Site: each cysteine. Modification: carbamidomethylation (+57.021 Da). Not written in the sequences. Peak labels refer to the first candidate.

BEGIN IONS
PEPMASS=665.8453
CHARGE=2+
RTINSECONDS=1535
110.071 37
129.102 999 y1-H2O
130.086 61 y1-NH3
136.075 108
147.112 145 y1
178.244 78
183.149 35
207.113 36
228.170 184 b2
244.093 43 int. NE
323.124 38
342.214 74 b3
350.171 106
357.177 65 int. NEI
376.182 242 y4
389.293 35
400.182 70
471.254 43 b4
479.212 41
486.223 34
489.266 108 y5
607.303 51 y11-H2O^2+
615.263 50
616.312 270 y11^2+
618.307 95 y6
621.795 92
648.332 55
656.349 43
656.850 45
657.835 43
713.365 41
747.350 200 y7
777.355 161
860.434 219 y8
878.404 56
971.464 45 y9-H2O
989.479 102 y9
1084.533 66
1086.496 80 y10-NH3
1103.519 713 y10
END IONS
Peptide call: VKNEIEEIGGDK
How sure: secure, 99%
PTMs: none
Molecular formula: C56H95N15O22
Bond coverage: 9 of 11
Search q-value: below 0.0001
Measured neutral mass: 1329.676 Da
Residues the ladder does not order: G9-D11

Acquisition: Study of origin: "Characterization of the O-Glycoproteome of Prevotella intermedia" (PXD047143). Sample organism: Prevotella intermedia ATCC 25611 = DSM 20706. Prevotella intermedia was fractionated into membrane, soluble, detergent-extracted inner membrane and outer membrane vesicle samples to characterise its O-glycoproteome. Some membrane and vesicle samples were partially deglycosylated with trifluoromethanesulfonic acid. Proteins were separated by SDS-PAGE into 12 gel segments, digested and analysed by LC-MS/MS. Sample details: strain: ATCC 25611. Proteolysis: trypsin. Instrument used: Orbitrap Fusion Lumos.